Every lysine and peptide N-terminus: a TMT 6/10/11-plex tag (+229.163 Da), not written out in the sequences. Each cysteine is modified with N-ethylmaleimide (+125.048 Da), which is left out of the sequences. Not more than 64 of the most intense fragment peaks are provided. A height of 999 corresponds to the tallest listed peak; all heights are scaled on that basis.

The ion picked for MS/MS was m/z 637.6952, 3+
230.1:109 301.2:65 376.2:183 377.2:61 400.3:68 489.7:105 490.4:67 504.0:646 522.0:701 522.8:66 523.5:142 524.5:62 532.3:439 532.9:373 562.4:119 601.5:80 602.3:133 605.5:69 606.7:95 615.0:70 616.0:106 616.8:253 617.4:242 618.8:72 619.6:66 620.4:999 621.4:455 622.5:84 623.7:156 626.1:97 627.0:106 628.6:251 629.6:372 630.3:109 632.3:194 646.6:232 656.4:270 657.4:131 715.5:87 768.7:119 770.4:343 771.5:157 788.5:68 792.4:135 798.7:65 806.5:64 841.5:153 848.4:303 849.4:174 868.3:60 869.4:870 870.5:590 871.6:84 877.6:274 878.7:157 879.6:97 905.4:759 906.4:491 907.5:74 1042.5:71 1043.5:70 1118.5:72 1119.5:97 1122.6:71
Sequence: VVIDNVHGCPFK, firm
Precursor error: +7.7 ppm
Share of listed intensity explained: 66%
Bond coverage: 8 of 11
Protein's organism: Mus musculus
Precursor neutral mass: 1910.064 Da
Annotated peaks: {"y1": 376.2, "y3": 620.4, "y4": 848.4, "y5": 905.4, "y6": 1042.5, "y6(2+)": 522.0, "y8(2+)": 628.6, "y11(2+)": 792.4, "b4": 656.4, "b5": 770.4, "b6": 869.4, "b7(2+)": 504.0, "b8(2+)": 532.3, "b9(2+)": 646.6, "b11(2+)": 768.7, "y3-H2O": 602.3, "a1": 301.2, "a2": 400.3, "y2 or b8-H2O(2+)": 523.5, "y1 isotope": 377.2, "y3 isotope": 621.4, "b4 isotope": 657.4, "b5 isotope": 771.5, "y4 isotope": 849.4, "b6 isotope": 870.5, "y5 isotope": 906.4}

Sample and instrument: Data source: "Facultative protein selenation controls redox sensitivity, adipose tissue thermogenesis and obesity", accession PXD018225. Source species: Mus musculus. The digestion used trypsin. Setup: LTQ Orbitrap Velos, CID. Fragment tolerance: 0.5 m/z.